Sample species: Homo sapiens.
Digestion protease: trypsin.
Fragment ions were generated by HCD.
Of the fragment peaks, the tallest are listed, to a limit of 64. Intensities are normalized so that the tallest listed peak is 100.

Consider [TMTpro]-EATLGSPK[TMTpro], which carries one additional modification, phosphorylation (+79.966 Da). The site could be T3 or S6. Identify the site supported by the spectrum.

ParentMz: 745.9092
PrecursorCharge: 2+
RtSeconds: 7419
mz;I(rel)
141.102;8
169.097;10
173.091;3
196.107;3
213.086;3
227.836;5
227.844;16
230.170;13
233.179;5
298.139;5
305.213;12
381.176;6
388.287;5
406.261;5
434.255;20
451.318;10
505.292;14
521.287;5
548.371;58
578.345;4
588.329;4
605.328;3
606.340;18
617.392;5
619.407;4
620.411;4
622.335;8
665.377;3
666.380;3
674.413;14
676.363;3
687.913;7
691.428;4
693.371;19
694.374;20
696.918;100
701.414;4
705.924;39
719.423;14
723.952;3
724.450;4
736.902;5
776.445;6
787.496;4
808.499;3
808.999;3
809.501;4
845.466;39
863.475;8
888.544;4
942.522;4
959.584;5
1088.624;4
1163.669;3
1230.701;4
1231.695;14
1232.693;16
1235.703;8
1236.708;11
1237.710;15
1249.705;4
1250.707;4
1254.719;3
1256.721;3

site: S6 | peptide: [TMTpro]-EATLGS[Phospho]PK[TMTpro]. Ion(s) b3 at 606.340, b4 at 719.423 and b5 at 776.445: match for S6, no match for T3.

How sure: 99%
Ion assignments: 696.918 precursor-H3PO4++; 548.371 y2; 845.466 b6-H3PO4; 434.255 b1; 606.340 b3; 674.413 y4-H3PO4; 505.292 b2; 719.423 b4; 305.213 whole tag; 451.318 y1; 776.445 b5; 959.584 y7-H3PO4; 617.392 y3-H3PO4; 736.902 precursor-H2O++; 406.261 a1; 888.544 y6-H3PO4; 691.428 a4; 588.329 b3-H2O; 942.522 b7-H3PO4; 578.345 a3; 701.414 b4-H2O; 787.496 y5-H3PO4; 173.091 int(AT)